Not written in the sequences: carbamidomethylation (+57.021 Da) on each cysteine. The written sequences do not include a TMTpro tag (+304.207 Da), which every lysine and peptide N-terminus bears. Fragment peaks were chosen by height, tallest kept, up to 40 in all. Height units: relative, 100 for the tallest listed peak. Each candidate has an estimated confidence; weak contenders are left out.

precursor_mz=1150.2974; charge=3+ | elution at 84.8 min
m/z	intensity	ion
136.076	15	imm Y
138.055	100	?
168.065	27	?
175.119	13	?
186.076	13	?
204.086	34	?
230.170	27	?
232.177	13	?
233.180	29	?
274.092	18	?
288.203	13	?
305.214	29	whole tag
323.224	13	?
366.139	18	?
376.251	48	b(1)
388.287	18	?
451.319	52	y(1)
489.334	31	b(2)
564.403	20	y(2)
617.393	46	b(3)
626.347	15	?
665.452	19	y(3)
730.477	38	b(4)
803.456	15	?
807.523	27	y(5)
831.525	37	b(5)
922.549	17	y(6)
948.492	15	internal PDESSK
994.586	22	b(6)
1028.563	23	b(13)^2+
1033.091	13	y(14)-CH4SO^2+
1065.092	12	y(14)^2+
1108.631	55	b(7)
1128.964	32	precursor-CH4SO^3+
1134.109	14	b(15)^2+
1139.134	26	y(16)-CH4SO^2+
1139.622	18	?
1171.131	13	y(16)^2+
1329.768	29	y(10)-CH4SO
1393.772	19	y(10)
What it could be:
* AIQLTYNPDESSKPNM(ox)IDAATLK 99%
Error: -1.1 ppm; Bonds covered: 15 of 22; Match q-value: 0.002; Order taken from the database: P8-D9, E10-K13, P14-N15, M16-I17

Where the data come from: Species sampled: Homo sapiens. Digestion was done with trypsin. Tandem mass spectra were obtained on Orbitrap Exploris 480 by means of HCD fragmentation.